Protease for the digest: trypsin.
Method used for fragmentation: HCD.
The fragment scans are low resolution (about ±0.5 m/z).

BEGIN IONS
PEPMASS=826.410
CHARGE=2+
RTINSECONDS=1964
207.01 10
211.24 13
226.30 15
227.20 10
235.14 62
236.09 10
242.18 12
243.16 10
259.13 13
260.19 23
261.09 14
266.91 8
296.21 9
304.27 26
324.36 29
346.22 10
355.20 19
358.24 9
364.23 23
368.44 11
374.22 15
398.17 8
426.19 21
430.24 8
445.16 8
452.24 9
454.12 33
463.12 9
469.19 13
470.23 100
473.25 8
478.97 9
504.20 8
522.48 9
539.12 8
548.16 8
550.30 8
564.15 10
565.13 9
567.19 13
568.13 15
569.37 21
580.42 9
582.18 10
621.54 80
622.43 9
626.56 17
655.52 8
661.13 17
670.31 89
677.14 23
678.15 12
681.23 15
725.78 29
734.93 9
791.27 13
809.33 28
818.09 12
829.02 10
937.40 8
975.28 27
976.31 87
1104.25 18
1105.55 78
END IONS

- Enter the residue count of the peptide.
  14 residues long.

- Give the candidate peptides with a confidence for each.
  AIEPHEGQLLMEER [near certain, 99%]

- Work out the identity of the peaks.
  y4 (564.15), y9 (1104.25), y10++ (621.54), y11++ (670.31), b5 (548.16), y5 or b6 (677.14), y8 or b9 (975.28)

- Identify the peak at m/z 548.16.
  The ion observed at m/z 548.16 is b5. It represents the first 5 residues (AIEPH), charge 1+.

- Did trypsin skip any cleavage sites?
  The peptide contains none.

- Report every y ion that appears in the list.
  y4, y9, y10 and y11.

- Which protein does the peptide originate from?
  Putative 3-methyladenine DNA glycosylase (yxlJ, P94378), residues 105 to 118.